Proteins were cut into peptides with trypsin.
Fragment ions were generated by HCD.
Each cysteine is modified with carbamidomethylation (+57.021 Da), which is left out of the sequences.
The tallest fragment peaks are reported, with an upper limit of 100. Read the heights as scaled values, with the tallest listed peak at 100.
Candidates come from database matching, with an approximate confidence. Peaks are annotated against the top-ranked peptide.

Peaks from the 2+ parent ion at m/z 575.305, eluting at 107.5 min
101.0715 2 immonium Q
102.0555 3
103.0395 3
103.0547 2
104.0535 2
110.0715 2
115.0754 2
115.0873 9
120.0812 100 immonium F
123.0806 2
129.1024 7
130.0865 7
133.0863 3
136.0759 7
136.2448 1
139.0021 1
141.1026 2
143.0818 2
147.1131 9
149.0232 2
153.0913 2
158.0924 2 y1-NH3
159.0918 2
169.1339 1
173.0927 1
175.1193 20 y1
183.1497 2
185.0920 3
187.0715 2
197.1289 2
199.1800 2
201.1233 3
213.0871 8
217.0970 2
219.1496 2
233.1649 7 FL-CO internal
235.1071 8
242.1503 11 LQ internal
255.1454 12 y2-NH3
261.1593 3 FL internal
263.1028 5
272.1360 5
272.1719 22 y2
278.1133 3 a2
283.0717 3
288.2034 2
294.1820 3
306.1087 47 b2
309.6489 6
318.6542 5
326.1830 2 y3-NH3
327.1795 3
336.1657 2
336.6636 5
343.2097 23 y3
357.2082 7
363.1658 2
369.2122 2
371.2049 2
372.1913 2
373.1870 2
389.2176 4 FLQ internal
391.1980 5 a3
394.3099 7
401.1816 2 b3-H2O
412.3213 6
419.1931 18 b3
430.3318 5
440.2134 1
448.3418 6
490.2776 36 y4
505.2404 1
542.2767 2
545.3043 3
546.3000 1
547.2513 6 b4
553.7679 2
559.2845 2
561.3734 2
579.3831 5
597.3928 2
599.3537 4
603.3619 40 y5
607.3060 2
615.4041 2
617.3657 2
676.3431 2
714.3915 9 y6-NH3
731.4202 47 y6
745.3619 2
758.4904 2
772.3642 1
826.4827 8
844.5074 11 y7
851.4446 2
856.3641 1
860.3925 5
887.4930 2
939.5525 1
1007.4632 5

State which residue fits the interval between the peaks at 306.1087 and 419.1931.
Peak-to-peak difference 113.0844; matches leucine or isoleucine (L/I), residue mass 113.0841.

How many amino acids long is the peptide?
It contains 9 residues.

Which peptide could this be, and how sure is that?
{"(carb)-DFLQLFAPR": 0.99}